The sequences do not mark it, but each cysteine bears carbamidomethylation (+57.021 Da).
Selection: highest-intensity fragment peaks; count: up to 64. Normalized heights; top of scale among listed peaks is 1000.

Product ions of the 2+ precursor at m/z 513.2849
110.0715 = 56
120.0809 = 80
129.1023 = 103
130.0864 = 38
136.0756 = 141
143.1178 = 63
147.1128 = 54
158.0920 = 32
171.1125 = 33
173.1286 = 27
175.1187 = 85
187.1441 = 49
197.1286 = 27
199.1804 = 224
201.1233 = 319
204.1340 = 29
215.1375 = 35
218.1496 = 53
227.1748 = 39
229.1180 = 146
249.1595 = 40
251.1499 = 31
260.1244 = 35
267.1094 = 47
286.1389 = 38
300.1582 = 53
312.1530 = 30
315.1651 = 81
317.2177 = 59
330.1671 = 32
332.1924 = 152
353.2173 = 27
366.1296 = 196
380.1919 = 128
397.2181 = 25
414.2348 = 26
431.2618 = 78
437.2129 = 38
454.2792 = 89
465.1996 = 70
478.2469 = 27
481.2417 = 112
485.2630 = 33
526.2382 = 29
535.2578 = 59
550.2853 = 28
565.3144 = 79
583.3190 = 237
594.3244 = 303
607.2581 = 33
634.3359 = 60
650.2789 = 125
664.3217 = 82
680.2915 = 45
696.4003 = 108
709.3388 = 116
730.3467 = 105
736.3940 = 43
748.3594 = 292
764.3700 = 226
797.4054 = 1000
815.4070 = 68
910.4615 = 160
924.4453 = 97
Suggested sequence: DITIEHLGK [99%]
Mods: none
Chemical formula: C45H76N12O15
Calculated mass: 1024.5553 Da
Error: -0.1 ppm
Matched intensity: 26%
Bond coverage: 7 of 8
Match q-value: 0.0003
Neutral mass: 1024.555 Da
Residues whose order the peaks leave open: D1-I2
Interpreted peaks:
110.0715 = 56 [immonium H]
120.0809 = 80 [n/a]
129.1023 = 103 [y1-18]
130.0864 = 38 [y1-17]
136.0756 = 141 [n/a]
143.1178 = 63 [n/a]
147.1128 = 54 [y1]
158.0920 = 32 [n/a]
171.1125 = 33 [n/a]
173.1286 = 27 [n/a]
175.1187 = 85 [n/a]
187.1441 = 49 [n/a]
197.1286 = 27 [n/a]
199.1804 = 224 [n/a]
201.1233 = 319 [a2]
204.1340 = 29 [y2]
215.1375 = 35 [n/a]
218.1496 = 53 [n/a]
227.1748 = 39 [n/a]
229.1180 = 146 [b2]
249.1595 = 40 [n/a]
251.1499 = 31 [n/a]
260.1244 = 35 [n/a]
267.1094 = 47 [n/a]
286.1389 = 38 [n/a]
300.1582 = 53 [n/a]
312.1530 = 30 [b3-18]
315.1651 = 81 [n/a]
317.2177 = 59 [y3]
330.1671 = 32 [b3]
332.1924 = 152 [n/a]
353.2173 = 27 [n/a]
366.1296 = 196 [n/a]
380.1919 = 128 [int IEH]
397.2181 = 25 [n/a]
414.2348 = 26 [n/a]
431.2618 = 78 [n/a]
437.2129 = 38 [int EHLG]
454.2792 = 89 [y4]
465.1996 = 70 [n/a]
478.2469 = 27 [n/a]
481.2417 = 112 [int TIEH]
485.2630 = 33 [n/a]
526.2382 = 29 [n/a]
535.2578 = 59 [n/a]
550.2853 = 28 [n/a]
565.3144 = 79 [y5-18]
583.3190 = 237 [y5]
594.3244 = 303 [n/a]
607.2581 = 33 [n/a]
634.3359 = 60 [n/a]
650.2789 = 125 [n/a]
664.3217 = 82 [n/a]
680.2915 = 45 [n/a]
696.4003 = 108 [y6]
709.3388 = 116 [n/a]
730.3467 = 105 [n/a]
736.3940 = 43 [n/a]
748.3594 = 292 [n/a]
764.3700 = 226 [n/a]
797.4054 = 1000 [n/a]
815.4070 = 68 [n/a]
910.4615 = 160 [n/a]
924.4453 = 97 [n/a]

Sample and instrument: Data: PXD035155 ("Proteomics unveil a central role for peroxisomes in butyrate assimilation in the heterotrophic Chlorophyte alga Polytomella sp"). In terms of species, the sample is from Polytomella sp. SAG 198.80. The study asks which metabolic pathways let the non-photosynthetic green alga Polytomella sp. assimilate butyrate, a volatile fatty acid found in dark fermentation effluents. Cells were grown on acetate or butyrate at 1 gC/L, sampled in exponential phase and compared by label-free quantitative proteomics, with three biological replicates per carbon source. Conditions of this sample: strain: SAG 198.80; material: cells; medium: HBP medium with butyrate (1 gC/L); time: exponential growth phase. Digestion of the proteins employed trypsin. Source instrument: Q Exactive HF.